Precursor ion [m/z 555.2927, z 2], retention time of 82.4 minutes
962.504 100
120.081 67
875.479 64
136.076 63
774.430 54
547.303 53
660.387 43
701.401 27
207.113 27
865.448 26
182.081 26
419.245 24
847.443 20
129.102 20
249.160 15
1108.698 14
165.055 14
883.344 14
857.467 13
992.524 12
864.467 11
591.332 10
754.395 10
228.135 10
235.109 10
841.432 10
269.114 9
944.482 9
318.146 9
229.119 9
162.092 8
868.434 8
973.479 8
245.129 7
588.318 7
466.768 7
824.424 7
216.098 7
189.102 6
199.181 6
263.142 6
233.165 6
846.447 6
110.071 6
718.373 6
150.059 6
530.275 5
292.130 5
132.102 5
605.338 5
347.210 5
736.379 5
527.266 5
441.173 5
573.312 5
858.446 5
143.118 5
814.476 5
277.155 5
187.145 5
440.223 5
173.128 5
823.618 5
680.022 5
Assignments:
m/z 150.059: y1
m/z 263.142: y2
m/z 419.245: y3
m/z 547.303: y4
m/z 660.387: y5
m/z 774.430: y6
m/z 875.479: y7
m/z 962.504: y8
m/z 235.109: b2
m/z 847.443: b7
m/z 530.275: y4-NH3
m/z 857.467: y7-H2O
m/z 858.446: y7-NH3
m/z 318.146: b3-H2O
m/z 207.113: a2
m/z 216.098: internal TN
m/z 228.135: internal NL
m/z 120.081: imm(F)
ID: FSTNLQRLM
How sure: very strong
Alternatives: none in contention
Intensity explained: 53%
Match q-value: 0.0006
Taxon: Homo sapiens

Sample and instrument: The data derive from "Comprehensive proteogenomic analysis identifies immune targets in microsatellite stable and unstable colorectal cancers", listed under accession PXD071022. Organism(s): Homo sapiens. The samples were not digested with a protease. Mass spectrometer: Orbitrap Ascend.